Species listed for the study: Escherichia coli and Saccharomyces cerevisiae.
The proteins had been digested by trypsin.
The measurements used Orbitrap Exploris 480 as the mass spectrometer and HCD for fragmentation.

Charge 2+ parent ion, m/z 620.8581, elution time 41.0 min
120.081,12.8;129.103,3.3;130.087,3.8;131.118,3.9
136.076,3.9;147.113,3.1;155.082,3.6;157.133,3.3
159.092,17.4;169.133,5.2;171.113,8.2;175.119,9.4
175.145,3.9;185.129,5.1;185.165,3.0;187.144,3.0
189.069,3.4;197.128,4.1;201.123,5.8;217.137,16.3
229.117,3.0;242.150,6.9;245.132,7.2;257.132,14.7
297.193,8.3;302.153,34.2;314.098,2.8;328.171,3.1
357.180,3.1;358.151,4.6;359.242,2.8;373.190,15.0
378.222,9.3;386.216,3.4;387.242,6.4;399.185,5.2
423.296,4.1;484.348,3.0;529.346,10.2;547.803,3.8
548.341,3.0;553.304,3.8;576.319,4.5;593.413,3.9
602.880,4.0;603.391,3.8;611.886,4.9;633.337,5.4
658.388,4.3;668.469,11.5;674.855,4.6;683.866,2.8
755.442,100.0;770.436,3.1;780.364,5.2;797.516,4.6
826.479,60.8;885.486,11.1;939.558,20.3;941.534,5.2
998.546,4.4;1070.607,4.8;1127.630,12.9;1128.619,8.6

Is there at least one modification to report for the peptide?
None.

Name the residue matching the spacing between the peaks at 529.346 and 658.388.
The gap is 129.042, which matches glutamate (E), residue mass 129.043.

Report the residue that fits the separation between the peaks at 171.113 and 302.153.
A residue mass of 131.040, that of methionine (M), matches the observed gap of 131.040.

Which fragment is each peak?
y1 at 175.119; y3 at 359.242; y5 at 529.346; y6 at 658.388; y7 at 755.442; y7++ at 378.222; y8 at 826.479; y9 at 939.558; y10 at 1070.607; y11 at 1127.630; b2 at 171.113; b3 at 302.153; int. IA-CO at 157.133; int. IA at 185.129; int. GM at 189.069; int. MI-CO at 217.137; int. AVA at 242.150; int. MI at 245.132; int. GMIA at 373.190

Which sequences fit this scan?
1. IGMIAPEAVALR (confidence 99%)

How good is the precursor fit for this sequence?
theoretical_mz=620.8577; error=+0.6 ppm.